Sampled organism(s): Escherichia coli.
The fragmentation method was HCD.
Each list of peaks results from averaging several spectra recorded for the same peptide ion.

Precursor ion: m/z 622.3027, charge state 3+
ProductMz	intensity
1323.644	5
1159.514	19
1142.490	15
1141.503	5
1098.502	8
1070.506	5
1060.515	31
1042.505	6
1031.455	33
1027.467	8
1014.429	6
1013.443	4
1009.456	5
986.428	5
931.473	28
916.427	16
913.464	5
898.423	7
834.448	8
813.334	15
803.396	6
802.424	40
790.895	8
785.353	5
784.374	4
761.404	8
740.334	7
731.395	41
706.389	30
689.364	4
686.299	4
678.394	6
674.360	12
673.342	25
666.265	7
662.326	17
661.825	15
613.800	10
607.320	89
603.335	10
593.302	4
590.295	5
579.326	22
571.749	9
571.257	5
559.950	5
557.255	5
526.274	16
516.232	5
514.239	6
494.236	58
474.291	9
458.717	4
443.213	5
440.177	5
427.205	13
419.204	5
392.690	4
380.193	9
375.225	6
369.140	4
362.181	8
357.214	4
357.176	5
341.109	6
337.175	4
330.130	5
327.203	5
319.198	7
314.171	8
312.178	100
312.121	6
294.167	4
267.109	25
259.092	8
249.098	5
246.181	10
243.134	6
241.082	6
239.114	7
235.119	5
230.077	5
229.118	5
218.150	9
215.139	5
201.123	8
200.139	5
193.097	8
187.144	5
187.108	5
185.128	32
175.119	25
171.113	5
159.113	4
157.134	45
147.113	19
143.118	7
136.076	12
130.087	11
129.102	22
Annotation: {"175.119": "y1", "312.178": "y2", "427.205": "y3", "526.274": "y4", "673.342": "y5", "337.175": "y5 2+", "916.427": "y7", "458.717": "y7 2+", "1031.455": "y8", "516.232": "y8 2+", "1159.514": "y9", "267.109": "b2", "380.193": "b3", "494.236": "b4", "607.320": "b5", "706.389": "b6", "834.448": "b7", "294.167": "y2-H2O", "784.374": "y6-H2O", "785.353": "y6-NH3", "392.690": "y6-H2O 2+", "898.423": "y7-H2O", "1013.443": "y8-H2O", "1014.429": "y8-NH3", "1141.503": "y9-H2O", "1142.490": "y9-NH3", "571.257": "y9-H2O 2+", "571.749": "y9-NH3 2+", "790.895": "y13-H2O 2+", "249.098": "b2-H2O", "362.181": "b3-H2O", "590.295": "b5-NH3", "689.364": "b6-NH3", "239.114": "a2", "579.326": "a5", "678.394": "a6", "215.139": "int(EL-CO)", "230.077": "int(N[Deamidated]N)", "243.134": "int(EL)", "327.203": "int(NIV)", "357.176": "int(ELN)"}
Ranked matches:
  HELNIVQN[Deamidated]NEFVDHR	99%
Modified residues: deamidation on N8
Chemical formula: C80H121N25O27
Calculated mass: 1863.8864 Da
Cleavages seen: 12 of 14
Order not shown by the fragments: H1-E2, N9-E10